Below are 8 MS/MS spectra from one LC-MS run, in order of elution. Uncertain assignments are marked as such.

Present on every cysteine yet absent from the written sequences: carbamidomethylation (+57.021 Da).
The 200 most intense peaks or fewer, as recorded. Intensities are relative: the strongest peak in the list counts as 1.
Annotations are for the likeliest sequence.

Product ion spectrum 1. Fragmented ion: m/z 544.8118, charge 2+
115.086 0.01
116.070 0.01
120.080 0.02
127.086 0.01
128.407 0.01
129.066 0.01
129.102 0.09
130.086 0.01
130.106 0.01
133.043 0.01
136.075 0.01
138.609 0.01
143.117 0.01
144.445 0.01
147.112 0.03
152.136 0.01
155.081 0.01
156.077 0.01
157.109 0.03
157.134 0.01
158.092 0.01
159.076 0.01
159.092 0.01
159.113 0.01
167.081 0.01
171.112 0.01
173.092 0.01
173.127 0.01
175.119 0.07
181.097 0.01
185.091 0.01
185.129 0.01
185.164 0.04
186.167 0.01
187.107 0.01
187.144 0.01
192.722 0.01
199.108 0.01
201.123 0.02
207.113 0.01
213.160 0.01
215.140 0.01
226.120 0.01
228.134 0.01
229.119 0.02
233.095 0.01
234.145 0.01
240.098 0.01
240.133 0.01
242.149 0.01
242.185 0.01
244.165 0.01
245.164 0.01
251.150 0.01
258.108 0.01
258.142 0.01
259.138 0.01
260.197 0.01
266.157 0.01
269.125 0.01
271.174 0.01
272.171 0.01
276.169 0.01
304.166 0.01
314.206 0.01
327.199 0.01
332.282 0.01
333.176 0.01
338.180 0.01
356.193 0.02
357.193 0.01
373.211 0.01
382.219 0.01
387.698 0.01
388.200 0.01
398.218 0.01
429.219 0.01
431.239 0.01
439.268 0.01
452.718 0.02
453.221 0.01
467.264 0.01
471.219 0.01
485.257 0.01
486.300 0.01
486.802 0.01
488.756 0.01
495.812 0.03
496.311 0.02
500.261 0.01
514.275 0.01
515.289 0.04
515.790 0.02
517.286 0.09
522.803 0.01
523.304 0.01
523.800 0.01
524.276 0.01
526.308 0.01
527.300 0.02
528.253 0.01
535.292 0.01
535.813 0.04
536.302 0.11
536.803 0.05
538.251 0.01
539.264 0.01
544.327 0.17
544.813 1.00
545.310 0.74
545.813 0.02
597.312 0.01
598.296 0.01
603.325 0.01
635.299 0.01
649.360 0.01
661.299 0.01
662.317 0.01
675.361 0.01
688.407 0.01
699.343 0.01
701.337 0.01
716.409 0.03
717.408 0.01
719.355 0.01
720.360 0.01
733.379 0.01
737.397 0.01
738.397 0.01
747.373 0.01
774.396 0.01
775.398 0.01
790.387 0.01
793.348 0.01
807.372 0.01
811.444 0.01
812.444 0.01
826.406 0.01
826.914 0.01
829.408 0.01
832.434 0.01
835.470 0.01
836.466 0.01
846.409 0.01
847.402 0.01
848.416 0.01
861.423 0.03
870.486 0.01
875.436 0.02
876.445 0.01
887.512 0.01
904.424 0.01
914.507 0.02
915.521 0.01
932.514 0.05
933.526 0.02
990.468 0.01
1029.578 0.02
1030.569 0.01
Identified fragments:
175.119 → y1
276.169 → y2
486.300 → y4
649.360 → y5
835.470 → y7
932.514 → y8
603.325 → b5
716.409 → b6
914.507 → b8
157.109 → y1-18
158.092 → y1-17
259.138 → y2-17
356.193 → y3-17
688.407 → a6
535.813 → precursor-18(2+)
536.302 → precursor-17(2+)
544.813 → precursor(2+)
136.075 → imm(Y)
357.193 → y3-17 isotope
536.803 → precursor-17(2+) isotope
545.310 → precursor(2+) isotope
545.813 → precursor(2+) 2nd isotope
717.408 → b6 isotope
Top hit: RPSVYLPTR (0.99)
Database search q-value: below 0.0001

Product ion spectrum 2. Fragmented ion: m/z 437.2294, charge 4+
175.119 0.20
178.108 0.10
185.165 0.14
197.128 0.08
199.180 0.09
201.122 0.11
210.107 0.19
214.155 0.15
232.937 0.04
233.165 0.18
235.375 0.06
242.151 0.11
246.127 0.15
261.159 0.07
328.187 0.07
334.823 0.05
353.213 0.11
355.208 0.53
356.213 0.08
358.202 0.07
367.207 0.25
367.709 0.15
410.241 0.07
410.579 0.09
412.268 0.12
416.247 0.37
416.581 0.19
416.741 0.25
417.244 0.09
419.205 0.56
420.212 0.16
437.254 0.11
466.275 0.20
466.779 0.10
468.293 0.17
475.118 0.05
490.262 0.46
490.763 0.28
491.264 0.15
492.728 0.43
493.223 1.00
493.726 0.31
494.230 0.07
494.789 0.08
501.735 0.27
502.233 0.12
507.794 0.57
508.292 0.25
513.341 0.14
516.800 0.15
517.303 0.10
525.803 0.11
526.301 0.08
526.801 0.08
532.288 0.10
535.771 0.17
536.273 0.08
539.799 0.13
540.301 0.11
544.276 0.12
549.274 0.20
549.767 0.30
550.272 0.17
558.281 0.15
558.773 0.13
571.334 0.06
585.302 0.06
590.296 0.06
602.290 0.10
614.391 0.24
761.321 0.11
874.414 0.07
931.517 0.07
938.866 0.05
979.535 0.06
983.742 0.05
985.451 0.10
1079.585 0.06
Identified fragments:
175.119 → y1
419.205 → y3
210.107 → y3(2+)
532.288 → y4
242.151 → b2
501.735 → b8(2+)
334.823 → b8(3+)
558.281 → b9(2+)
355.208 → y3-64
178.108 → y3-64(2+)
468.293 → y4-64
490.262 → y8-17(2+)
466.275 → b4-18
985.451 → b8-17
492.728 → b8-18(2+)
493.223 → b8-17(2+)
549.274 → b9-18(2+)
549.767 → b9-17(2+)
214.155 → a2
328.187 → int(DLV)
356.213 → y3-64 isotope
420.212 → y3 isotope
490.763 → y8-17(2+) isotope
491.264 → y8-17(2+) 2nd isotope
493.726 → b8-17(2+) isotope
494.230 → b8-17(2+) 2nd isotope
502.233 → b8(2+) isotope
550.272 → b9-17(2+) isotope
Top hit: QILEHEHDLVLPM(ox)R (0.90)
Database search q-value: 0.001

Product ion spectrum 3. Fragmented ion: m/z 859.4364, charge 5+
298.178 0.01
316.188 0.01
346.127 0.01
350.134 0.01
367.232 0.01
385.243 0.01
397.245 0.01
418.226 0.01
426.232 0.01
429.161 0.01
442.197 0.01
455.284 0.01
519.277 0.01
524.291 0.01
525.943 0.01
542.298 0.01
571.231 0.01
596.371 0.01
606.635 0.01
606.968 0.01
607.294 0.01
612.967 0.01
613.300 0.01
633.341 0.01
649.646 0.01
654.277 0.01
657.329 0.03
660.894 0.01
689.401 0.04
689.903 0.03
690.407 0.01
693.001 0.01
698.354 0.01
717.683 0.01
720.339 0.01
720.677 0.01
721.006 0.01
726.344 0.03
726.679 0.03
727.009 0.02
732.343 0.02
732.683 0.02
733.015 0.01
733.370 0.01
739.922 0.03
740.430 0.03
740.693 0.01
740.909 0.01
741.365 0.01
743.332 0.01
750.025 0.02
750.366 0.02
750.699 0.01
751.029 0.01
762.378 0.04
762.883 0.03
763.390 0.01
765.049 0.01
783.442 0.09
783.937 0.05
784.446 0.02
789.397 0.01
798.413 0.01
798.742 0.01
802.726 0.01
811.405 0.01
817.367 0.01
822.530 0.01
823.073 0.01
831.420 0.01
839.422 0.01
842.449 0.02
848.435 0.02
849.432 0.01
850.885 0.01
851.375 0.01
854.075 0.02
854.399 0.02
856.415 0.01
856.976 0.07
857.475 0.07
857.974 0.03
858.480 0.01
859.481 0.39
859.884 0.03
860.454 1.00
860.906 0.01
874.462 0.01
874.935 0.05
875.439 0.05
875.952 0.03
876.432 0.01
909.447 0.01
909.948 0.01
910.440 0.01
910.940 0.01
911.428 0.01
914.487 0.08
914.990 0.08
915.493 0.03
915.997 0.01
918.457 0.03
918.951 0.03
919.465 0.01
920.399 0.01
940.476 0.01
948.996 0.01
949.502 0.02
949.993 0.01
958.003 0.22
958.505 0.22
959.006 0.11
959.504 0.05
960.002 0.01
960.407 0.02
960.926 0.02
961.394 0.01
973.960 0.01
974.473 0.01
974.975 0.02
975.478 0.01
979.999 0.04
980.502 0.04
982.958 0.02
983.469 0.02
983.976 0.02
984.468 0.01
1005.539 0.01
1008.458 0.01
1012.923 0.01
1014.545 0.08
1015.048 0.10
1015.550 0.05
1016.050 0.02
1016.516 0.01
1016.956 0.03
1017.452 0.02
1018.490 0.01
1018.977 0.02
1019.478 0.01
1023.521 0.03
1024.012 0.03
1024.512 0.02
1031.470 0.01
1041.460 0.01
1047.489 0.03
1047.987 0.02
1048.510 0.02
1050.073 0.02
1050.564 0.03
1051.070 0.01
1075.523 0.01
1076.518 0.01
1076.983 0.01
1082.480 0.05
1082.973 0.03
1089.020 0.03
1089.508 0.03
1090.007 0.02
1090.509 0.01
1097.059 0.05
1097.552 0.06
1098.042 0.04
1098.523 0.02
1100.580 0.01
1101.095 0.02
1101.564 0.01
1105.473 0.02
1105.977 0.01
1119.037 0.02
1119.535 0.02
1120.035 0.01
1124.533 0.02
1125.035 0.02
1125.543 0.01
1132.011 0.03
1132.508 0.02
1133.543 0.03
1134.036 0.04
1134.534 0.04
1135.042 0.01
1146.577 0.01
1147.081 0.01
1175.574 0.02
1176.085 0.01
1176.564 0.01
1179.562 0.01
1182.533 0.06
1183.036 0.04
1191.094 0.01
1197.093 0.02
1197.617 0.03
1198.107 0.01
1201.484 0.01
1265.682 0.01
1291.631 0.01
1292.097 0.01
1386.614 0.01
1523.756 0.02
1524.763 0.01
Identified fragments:
822.530 → y8
596.371 → y11(2+)
660.894 → y12(2+)
689.401 → y13(2+)
739.922 → y14(2+)
783.442 → y15(2+)
856.976 → y16(2+)
914.487 → y17(2+)
958.003 → y18(2+)
1014.545 → y19(2+)
1050.073 → y20(2+)
1100.580 → y21(2+)
455.284 → b4
1265.682 → b11
633.341 → b11(2+)
1523.756 → b13
762.378 → b13(2+)
874.935 → b15(2+)
918.457 → b16(2+)
982.958 → b17(2+)
1047.489 → b18(2+)
732.343 → b19(3+)
1133.543 → b20(2+)
298.178 → y6-17(2+)
948.996 → y18-18(2+)
949.502 → y18-17(2+)
1005.539 → y19-18(2+)
909.447 → b16-18(2+)
973.960 → b17-18(2+)
974.473 → b17-17(2+)
1089.020 → b19-18(2+)
1089.508 → b19-17(2+)
1124.533 → b20-18(2+)
350.134 → int(SDF)
367.232 → int(LPVG)
571.231 → int(PQSEE)
689.903 → y13(2+) isotope
690.407 → y13(2+) 2nd isotope
732.683 → b19(3+) isotope
733.015 → b19(3+) 2nd isotope
740.430 → y14(2+) isotope
762.883 → b13(2+) isotope
763.390 → b13(2+) 2nd isotope
783.937 → y15(2+) isotope
857.475 → y16(2+) isotope
857.974 → y16(2+) 2nd isotope
858.480 → y16(2+) 3rd isotope
875.439 → b15(2+) isotope
909.948 → b16-18(2+) isotope
914.990 → y17(2+) isotope
915.493 → y17(2+) 2nd isotope
915.997 → y17(2+) 3rd isotope
918.951 → b16(2+) isotope
958.505 → y18(2+) isotope
959.006 → y18(2+) 2nd isotope
959.504 → y18(2+) 3rd isotope
974.975 → b17-17(2+) isotope
975.478 → b17-17(2+) 2nd isotope
1015.048 → y19(2+) isotope
1015.550 → y19(2+) 2nd isotope
1016.050 → y19(2+) 3rd isotope
1047.987 → b18(2+) isotope
1090.007 → b19-17(2+) isotope
1090.509 → b19-17(2+) 2nd isotope
1125.035 → b20-18(2+) isotope
1125.543 → b20-18(2+) 2nd isotope
1134.036 → b20(2+) isotope
1134.534 → b20(2+) 2nd isotope
1135.042 → b20(2+) 3rd isotope
1524.763 → b13 isotope
Top hit: VLLEKEETSHVEEPQSEETAISDFSTGENVRPLALPVGR (0.90)
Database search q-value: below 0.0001

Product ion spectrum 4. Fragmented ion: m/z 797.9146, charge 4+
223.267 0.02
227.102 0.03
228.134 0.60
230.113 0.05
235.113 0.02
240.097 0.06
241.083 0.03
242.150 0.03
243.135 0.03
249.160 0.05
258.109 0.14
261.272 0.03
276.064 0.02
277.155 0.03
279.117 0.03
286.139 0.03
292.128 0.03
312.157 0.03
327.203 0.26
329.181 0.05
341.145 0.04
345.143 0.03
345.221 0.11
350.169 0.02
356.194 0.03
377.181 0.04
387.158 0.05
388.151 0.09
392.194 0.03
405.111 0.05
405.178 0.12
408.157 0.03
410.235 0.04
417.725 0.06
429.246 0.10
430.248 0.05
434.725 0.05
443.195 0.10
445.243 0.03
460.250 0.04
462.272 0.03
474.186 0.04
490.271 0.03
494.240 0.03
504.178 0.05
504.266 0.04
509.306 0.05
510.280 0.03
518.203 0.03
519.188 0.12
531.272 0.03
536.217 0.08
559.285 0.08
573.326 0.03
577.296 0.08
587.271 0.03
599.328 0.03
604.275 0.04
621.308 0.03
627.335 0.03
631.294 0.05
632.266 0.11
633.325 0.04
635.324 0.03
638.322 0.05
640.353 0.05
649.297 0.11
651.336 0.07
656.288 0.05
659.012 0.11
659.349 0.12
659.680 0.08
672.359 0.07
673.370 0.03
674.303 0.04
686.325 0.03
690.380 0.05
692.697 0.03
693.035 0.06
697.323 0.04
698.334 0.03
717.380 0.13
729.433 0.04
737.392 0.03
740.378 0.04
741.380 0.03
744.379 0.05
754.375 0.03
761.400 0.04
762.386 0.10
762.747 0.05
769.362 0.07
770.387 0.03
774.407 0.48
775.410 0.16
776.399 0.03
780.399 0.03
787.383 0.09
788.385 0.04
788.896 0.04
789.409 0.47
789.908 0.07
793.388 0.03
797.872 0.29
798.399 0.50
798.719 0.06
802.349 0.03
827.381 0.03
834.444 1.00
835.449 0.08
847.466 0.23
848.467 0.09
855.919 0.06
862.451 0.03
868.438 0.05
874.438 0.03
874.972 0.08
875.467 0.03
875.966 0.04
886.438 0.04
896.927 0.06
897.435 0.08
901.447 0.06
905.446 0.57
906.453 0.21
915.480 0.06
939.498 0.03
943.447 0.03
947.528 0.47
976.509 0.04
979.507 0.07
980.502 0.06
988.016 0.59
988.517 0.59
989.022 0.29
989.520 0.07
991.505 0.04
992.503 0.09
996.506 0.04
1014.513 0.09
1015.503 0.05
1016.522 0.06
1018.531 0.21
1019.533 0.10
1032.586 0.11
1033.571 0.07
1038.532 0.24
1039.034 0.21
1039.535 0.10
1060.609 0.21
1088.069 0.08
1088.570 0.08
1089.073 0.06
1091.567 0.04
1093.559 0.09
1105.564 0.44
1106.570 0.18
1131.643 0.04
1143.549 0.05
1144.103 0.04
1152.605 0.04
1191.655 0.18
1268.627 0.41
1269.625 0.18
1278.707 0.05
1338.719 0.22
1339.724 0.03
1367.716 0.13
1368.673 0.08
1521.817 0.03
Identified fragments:
504.266 → y4
651.336 → y5
847.466 → y7
1032.586 → y9
1131.643 → y10
1278.707 → y11
1521.817 → y13
761.400 → y13(2+)
874.972 → y15(2+)
939.498 → y16(2+)
988.016 → y17(2+)
659.012 → y17(3+)
1038.532 → y18(2+)
692.697 → y18(3+)
1088.069 → y19(2+)
686.325 → b7
787.383 → b8
886.438 → b9
1014.513 → b10
633.325 → y5-18
979.507 → y17-17(2+)
769.362 → b8-18
868.438 → b9-18
996.506 → b10-18
659.349 → y17(3+) isotope
659.680 → y17(3+) 2nd isotope
693.035 → y18(3+) isotope
788.385 → b8 isotope
848.467 → y7 isotope
875.467 → y15(2+) isotope
875.966 → y15(2+) 2nd isotope
988.517 → y17(2+) isotope
989.022 → y17(2+) 2nd isotope
989.520 → y17(2+) 3rd isotope
1039.034 → y18(2+) isotope
1039.535 → y18(2+) 2nd isotope
1088.570 → y19(2+) isotope
1089.073 → y19(2+) 2nd isotope
Top hit: IVSGEAETVQVTPENLQDFVGKPVFTVER (0.90)
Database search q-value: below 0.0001
Protein match: Lon protease homolog, mitochondrial (Lonp1, A0A9J7G0I4)

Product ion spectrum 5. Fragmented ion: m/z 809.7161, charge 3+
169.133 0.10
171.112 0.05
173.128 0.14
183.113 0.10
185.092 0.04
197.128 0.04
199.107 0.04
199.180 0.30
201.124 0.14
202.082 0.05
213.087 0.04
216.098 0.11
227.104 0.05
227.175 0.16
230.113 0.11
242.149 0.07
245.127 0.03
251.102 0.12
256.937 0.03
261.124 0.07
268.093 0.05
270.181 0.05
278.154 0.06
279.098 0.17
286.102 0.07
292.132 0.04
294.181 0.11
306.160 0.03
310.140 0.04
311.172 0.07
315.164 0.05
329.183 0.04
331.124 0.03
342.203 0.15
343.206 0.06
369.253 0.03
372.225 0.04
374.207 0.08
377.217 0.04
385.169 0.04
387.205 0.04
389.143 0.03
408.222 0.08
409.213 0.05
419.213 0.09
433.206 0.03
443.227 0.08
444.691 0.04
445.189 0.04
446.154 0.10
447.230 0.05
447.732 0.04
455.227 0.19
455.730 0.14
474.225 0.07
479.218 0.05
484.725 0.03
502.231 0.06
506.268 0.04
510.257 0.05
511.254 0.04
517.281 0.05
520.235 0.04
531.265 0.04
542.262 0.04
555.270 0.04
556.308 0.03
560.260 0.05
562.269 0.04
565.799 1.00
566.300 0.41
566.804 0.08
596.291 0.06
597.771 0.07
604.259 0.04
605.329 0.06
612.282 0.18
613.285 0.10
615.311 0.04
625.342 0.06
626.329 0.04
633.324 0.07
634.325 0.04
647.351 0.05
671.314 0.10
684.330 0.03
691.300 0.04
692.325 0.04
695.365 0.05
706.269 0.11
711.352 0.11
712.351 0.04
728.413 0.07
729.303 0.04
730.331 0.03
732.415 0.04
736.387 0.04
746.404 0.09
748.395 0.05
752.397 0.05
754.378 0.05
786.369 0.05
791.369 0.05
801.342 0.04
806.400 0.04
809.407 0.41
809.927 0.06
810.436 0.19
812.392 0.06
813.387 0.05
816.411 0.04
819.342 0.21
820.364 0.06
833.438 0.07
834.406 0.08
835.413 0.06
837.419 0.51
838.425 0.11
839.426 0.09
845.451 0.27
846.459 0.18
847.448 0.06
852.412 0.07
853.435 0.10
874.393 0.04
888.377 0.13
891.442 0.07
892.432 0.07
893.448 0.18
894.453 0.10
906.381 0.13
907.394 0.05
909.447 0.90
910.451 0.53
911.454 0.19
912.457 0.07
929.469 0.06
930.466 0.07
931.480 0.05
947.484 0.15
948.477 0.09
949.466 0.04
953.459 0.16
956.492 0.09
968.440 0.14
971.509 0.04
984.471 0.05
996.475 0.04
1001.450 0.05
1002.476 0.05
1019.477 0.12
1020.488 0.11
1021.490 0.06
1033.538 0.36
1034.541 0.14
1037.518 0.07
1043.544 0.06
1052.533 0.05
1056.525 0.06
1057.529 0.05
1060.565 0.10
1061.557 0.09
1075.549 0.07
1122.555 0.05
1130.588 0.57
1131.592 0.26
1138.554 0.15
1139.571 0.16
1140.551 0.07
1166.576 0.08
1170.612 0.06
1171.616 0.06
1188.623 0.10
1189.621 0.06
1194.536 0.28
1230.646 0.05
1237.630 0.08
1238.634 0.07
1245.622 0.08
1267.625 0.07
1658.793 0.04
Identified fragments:
278.154 → y2
377.217 → y3
625.342 → y5
837.419 → y7
419.213 → y7(2+)
1033.538 → y9
517.281 → y9(2+)
1130.588 → y10
565.799 → y10(2+)
1245.622 → y11
216.098 → b2
331.124 → b3
446.154 → b4
706.269 → b6
819.342 → b7
906.381 → b8
1019.477 → b9
261.124 → y2-17
801.342 → b7-18
888.377 → b8-18
1001.450 → b9-18
310.140 → int(DPP)
374.207 → int(PYL)
566.300 → y10(2+) isotope
566.804 → y10(2+) 2nd isotope
838.425 → y7 isotope
839.426 → y7 2nd isotope
1020.488 → b9 isotope
1021.490 → b9 2nd isotope
1034.541 → y9 isotope
1131.592 → y10 isotope
Top hit: SQDDPYLSIYDPPVPDFTVMK (0.99)
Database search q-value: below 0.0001
Protein match: Mannose-6-phosphate isomerase (Mpi, G3I837)
Probably co-isolated: LLDFGSLSNLQVTQPTVGM(ox)NFK, charge 3, m/z 809.09; its peaks: b2 227.175, y2 294.181, b3 342.203, y3 408.222, y5 612.282, b6 633.324, y6 711.352, b7 746.404, y7 812.392, b8 833.438, y8 909.447, b9 947.484, b10 1060.565, y10 1138.554, b11 1188.623, y11 1237.630

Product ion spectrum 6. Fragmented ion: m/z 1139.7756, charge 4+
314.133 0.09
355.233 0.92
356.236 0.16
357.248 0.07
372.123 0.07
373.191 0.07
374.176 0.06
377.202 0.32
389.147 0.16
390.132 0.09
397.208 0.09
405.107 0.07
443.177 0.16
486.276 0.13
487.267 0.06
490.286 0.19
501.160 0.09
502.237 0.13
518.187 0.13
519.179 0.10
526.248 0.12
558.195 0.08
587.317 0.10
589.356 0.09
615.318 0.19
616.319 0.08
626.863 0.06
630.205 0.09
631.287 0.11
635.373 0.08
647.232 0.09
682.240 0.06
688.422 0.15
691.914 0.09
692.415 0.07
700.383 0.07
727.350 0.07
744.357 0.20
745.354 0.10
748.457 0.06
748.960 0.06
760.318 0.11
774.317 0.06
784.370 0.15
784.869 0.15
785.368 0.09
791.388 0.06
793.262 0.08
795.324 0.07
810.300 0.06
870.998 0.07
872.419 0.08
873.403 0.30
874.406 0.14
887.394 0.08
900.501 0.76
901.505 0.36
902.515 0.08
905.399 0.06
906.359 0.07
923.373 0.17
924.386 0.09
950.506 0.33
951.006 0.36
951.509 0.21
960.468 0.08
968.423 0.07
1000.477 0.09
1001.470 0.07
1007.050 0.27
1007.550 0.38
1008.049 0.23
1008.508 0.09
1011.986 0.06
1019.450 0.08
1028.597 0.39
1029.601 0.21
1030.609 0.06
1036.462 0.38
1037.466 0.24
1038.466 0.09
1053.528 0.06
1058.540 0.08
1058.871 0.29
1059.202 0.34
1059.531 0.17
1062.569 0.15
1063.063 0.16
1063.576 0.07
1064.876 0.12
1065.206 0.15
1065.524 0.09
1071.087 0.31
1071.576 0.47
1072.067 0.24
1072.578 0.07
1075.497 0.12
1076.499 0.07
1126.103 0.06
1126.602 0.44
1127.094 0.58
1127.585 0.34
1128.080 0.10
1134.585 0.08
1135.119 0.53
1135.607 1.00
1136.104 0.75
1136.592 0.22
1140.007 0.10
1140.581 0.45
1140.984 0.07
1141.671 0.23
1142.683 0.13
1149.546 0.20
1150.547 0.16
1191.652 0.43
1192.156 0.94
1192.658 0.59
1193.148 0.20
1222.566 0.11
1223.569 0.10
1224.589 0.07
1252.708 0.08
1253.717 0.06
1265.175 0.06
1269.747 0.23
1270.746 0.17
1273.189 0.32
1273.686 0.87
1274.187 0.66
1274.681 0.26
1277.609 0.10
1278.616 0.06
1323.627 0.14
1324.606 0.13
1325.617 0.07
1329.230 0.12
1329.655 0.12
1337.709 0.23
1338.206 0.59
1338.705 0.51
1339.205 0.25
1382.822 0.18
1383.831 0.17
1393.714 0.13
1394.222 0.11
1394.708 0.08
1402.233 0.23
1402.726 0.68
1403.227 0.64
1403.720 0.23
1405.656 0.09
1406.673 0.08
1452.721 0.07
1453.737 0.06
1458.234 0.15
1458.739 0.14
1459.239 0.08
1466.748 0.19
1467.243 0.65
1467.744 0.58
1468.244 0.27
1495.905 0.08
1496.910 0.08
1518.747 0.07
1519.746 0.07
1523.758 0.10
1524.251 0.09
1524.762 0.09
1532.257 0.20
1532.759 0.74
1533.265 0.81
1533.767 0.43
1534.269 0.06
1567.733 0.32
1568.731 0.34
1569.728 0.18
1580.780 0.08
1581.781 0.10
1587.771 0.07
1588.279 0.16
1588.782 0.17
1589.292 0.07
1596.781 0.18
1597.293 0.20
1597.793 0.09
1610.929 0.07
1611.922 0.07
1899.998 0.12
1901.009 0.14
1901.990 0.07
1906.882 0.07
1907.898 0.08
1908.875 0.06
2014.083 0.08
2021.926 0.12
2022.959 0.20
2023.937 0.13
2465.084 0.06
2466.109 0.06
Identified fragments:
357.248 → y3
700.383 → y6
960.468 → y8
1075.497 → y9
1222.566 → y10
1323.627 → y11
1567.733 → y13
784.370 → y13(2+)
950.506 → b9
1452.721 → b13
1580.780 → b14
872.419 → b15(2+)
1906.882 → b16
2021.926 → b17
784.869 → y13(2+) isotope
785.368 → y13(2+) 2nd isotope
951.509 → b9 isotope
1076.499 → y9 isotope
1223.569 → y10 isotope
1568.731 → y13 isotope
1569.728 → y13 2nd isotope
1581.781 → b14 isotope
1907.898 → b16 isotope
Top hit: ITVEDALAHPYLEQYYDPTDEPVAEEPFTFDMELDDLPK (0.90)
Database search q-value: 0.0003
Probably co-isolated: ILQMEEEYIQQLCEDIIQLKPDVVITEK, charge 3, m/z 1139.92; its peaks: b3 355.233, y3 377.202, b4 486.276, y4 490.286, y5 589.356, b5 615.318, y6 688.422, b6 744.357, b7 873.403, y8 900.501, y9 1028.597, b8 1036.462, b9 1149.546, y11 1269.747, b10 1277.609, y12 1382.822, b11 1405.656, y13 1495.905, b12 1518.747, y14 1610.929, y16 1899.998

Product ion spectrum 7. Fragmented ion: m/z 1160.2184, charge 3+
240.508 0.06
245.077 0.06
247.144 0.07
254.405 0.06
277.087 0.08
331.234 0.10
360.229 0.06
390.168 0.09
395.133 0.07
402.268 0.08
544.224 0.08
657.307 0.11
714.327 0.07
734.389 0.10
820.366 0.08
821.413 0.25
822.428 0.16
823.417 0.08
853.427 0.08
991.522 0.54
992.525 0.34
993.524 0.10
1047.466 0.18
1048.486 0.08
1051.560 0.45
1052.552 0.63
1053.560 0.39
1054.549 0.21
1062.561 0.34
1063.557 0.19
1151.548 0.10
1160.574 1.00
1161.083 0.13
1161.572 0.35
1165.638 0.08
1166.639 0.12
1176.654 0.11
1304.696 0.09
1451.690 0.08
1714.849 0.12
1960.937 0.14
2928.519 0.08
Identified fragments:
331.234 → y3
402.268 → y4
734.389 → y7
821.413 → y8
991.522 → y10
1062.561 → y11
1304.696 → y13
544.224 → b5
657.307 → b6
1047.466 → b9
390.168 → int(LM(ox)E)
992.525 → y10 isotope
993.524 → y10 2nd isotope
1063.557 → y11 isotope
Top hit: AVDEELFNEYQFSVDQLM(ox)ELAGLSCATAIAK (0.90)
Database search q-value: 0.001
Protein match: NAD(P)H-hydrate epimerase (Naxe, A0A8C2MZF4)

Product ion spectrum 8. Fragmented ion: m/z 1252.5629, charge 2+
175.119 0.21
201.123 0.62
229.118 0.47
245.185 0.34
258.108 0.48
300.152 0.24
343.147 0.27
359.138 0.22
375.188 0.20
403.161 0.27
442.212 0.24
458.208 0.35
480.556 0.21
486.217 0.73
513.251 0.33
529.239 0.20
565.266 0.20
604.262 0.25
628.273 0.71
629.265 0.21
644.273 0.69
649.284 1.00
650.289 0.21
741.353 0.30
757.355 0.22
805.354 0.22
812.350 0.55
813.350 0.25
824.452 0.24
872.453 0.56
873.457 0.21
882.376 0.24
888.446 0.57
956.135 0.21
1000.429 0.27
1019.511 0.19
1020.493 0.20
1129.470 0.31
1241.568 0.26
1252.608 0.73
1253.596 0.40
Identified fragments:
245.185 → y2
872.453 → y8
229.118 → b2
486.217 → b4
649.284 → b5
812.350 → b6
1000.429 → b8
1241.568 → b10
201.123 → a2
442.212 → int(PMNV)
513.251 → int(PMNVA)
628.273 → int(PMNVAD)
650.289 → b5 isotope
813.350 → b6 isotope
873.457 → y8 isotope
Top hit: DIEQYYSTQIDEM(ox)PMNVADLI (0.50); alternatively DIEQYYSTQIDEMPM(ox)NVADLI (0.40)

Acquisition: Derived from Cricetulus griseus. Recorded for this sample: strain: CHO-K1 (monoclonal antibody producing); material: cells; medium: SFM-II; treatment: 37 °C (no shift). Proteolysis was carried out with trypsin. Instrument used: Orbitrap Eclipse. Fragmentation used: HCD.